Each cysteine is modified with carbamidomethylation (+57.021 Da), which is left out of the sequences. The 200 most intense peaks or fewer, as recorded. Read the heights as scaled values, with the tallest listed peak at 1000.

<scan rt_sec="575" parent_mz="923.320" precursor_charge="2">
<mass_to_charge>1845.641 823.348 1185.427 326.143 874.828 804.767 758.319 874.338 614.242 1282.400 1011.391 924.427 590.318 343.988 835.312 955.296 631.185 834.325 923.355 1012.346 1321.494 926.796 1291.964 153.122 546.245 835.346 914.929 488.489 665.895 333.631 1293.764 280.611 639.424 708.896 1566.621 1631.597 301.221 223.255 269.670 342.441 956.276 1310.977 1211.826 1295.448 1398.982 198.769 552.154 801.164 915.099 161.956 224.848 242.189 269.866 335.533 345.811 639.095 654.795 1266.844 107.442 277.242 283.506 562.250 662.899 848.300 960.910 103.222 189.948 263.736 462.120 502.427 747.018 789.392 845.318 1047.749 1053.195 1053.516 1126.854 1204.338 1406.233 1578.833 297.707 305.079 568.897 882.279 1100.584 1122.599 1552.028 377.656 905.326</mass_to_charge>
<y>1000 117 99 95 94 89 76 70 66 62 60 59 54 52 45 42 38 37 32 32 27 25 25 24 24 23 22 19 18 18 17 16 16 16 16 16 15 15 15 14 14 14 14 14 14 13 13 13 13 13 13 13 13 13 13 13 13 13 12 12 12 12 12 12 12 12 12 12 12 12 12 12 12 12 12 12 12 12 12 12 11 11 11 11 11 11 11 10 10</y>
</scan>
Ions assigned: 326.143 b3, 546.245 b5-H2O, 758.319 b7-H2O, 874.338 p-H3PO4++, 955.296 y7, 1282.400 y10, 1321.494 y11-H3PO4, 1845.641 p
Rank 1: THSTHPDDEDS[Phospho]GPY[Phospho]K (highly likely)
Modified residues: phosphorylation on S11 and phosphorylation on Y14
Chemical formula: C70H102N20O35P2
Calculated monoisotopic mass: 1844.6292 Da
Explained intensity: 44%
Backbone bonds with an ion: 3 of 14
Neutral mass: 1844.625 Da

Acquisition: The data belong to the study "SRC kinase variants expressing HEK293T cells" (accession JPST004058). Organism(s): Homo sapiens. Recorded for this sample: strain: HEK293T; material: cell lysate; extract: TiO2 phosphopeptide enrichment. Proteolysis: trypsin.